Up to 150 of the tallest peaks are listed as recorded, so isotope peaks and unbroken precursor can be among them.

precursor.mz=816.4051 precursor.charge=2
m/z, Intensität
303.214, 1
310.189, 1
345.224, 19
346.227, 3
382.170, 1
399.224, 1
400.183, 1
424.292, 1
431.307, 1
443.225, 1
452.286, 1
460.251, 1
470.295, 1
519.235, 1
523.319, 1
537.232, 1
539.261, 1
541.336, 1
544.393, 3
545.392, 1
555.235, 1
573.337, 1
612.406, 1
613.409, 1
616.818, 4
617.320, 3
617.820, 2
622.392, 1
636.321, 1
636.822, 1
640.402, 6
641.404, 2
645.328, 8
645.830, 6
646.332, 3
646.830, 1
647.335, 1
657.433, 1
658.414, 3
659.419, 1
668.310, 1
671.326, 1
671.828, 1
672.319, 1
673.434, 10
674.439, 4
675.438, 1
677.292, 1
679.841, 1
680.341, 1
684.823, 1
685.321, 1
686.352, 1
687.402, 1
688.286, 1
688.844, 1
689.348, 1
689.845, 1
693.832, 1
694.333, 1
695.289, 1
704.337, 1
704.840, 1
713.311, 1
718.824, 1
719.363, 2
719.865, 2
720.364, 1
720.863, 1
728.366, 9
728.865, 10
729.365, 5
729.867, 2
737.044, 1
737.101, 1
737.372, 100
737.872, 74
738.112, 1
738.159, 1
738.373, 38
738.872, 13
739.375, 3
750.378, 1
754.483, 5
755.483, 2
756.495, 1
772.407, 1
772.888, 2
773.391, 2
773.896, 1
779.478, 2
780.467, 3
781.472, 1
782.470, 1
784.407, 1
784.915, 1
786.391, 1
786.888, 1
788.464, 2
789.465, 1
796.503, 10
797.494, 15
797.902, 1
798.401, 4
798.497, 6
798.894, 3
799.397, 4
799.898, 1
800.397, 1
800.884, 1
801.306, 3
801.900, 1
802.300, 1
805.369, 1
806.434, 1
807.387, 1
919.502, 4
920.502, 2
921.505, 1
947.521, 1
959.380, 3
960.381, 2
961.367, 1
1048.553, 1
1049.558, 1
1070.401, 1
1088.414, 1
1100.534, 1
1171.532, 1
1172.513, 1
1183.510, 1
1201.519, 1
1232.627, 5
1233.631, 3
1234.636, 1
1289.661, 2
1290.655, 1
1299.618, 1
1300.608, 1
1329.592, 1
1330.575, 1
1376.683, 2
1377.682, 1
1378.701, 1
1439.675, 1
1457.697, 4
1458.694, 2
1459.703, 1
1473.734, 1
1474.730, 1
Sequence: SAPSGPSEMDELKKR
Estimated probability: 99%
Other candidates: none in contention
Mods: none; Formula: C67H114N20O25S; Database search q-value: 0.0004; Measured neutral mass: 1630.796 Da; Order not fixed by the main ion series: P6-S7
Annotated peaks:
303.214 → y2
382.170 → b5-H2O
400.183 → b5
431.307 → y3
460.251 → y7^2
544.393 → y4
545.392 → y4+i
616.818 → y10^2
617.320 → y10^2+i
617.820 → y10^2+2i
636.321 → y11-H2O^2
636.822 → y11-NH3^2
645.328 → y11^2
645.830 → y11^2+i
646.332 → y11^2+2i
646.830 → y11^2+3i
673.434 → y5
674.439 → y5+i
675.438 → y5+2i
679.841 → y12-H2O^2
680.341 → y12-H2O^2+i
688.844 → y12^2
689.348 → y12^2+i
689.845 → y12^2+2i
713.311 → b8
728.366 → y13-H2O^2
728.865 → y13-NH3^2
729.365 → y13-NH3^2+i
729.867 → y13-NH3^2+2i
737.372 → y13^2
737.872 → y13^2+i
738.373 → y13^2+2i
738.872 → y13^2+3i
772.888 → y14^2
773.391 → y14^2+i
773.896 → y14^2+2i
788.464 → y6
789.465 → y6+i
919.502 → y7
920.502 → y7+i
921.505 → y7+2i
959.380 → b10
960.381 → b10+i
1048.553 → y8
1049.558 → y8+i
1070.401 → b11-H2O
1088.414 → b11
1232.627 → y10
1233.631 → y10+i
1234.636 → y10+2i
1289.661 → y11
1290.655 → y11+i
1329.592 → b13
1376.683 → y12
1377.682 → y12+i
1439.675 → b14-H2O
1457.697 → b14
1458.694 → b14+i
1459.703 → b14+2i
1473.734 → y13
1474.730 → y13+i

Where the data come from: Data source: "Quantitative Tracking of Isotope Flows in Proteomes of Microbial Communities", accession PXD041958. Chemoautotrophic acid mine drainage biofilms grown in laboratory bioreactors with (15NH4)2SO4 as nitrogen source; whole-cell protein extract digested and analysed by LC-MS/MS on an LTQ Orbitrap Velos with Orbitrap MS2. Recorded for this sample: organism: acid mine drainage microbial community; material: biofilm; time: time point 0; setting: laboratory bioreactor, 40 °C, aerobic. enzyme=trypsin. Spectra from LTQ Orbitrap Velos, fragmentation method CID.